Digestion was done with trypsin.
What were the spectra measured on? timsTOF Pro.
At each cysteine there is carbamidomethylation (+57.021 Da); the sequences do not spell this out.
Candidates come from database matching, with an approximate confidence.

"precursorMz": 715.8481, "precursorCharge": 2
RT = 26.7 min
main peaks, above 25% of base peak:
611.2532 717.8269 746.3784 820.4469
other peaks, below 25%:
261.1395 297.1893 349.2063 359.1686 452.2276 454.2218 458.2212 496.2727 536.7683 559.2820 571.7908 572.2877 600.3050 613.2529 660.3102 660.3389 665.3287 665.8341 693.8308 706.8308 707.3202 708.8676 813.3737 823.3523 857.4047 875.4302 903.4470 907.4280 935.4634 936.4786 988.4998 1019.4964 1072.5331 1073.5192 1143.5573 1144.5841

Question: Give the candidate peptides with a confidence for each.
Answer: TWAHDPNIFTTK
P(correct): 99%

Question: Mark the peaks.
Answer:
349.2063 y3
359.1686 b3
496.2727 y4
536.7683 y9++
572.2877 y10++
611.2532 b5
665.3287 y11++
665.8341 y11++ M+1
820.4469 y7
1072.5331 y9
1143.5573 y10

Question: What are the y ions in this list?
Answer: y3, y4, y7, y9, y10 and y11.

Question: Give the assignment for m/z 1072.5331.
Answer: m/z 1072.5331 is identified as y9, representing the last 9 residues (HDPNIFTTK), charge 1+.

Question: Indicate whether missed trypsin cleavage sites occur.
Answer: Zero.